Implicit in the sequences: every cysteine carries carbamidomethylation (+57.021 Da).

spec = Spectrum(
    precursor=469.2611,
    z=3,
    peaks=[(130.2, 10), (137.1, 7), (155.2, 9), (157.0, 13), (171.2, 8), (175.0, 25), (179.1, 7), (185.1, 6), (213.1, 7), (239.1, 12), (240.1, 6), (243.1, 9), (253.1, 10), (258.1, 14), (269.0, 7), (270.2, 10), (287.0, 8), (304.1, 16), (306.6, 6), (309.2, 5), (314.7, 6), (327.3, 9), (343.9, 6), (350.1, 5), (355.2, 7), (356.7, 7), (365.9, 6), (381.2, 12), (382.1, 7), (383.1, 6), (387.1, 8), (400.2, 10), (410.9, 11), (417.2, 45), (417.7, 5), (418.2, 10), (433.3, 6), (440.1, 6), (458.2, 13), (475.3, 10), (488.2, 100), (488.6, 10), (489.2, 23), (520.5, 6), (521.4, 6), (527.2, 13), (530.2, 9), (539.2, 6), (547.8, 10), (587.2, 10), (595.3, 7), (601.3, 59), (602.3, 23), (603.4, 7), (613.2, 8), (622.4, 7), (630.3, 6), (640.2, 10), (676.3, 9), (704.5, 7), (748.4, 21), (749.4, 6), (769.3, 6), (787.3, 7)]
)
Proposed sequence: EKAESLFLALER - 0.99
PTMs: none | Precursor error: +0.1 ppm | Intensity explained: 49% | Backbone bonds with an ion: 9 of 11 | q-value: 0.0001 | From protein: FAD dependent oxidoreductase (Tery_3278, Q10ZD4) | Organism: Trichodesmium erythraeum | Measured neutral mass: 1404.761 Da | Order not shown by the fragments: E1-K2, S5-L6
Annotated peaks: y(1)-H2O (157.0), y(1) (175.0), b(2) (258.1), y(2) (304.1), y(3)-NH3 (400.2), y(3) (417.2), b(4) (458.2), y(8) 2+ (475.3), y(4) (488.2), b(5)-H2O (527.2), y(9) 2+ (539.2), y(5) (601.3), y(5) isotope (602.3), y(6) (748.4), y(6) isotope (749.4)

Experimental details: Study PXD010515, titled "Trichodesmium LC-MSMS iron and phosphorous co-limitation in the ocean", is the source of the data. Organism of origin: Trichodesmium erythraeum IMS101. Sample details: strain: IMS101. Protease used: trypsin. The peptides were measured on Orbitrap Fusion. Fragment masses are of low resolution, good to about 0.5 m/z.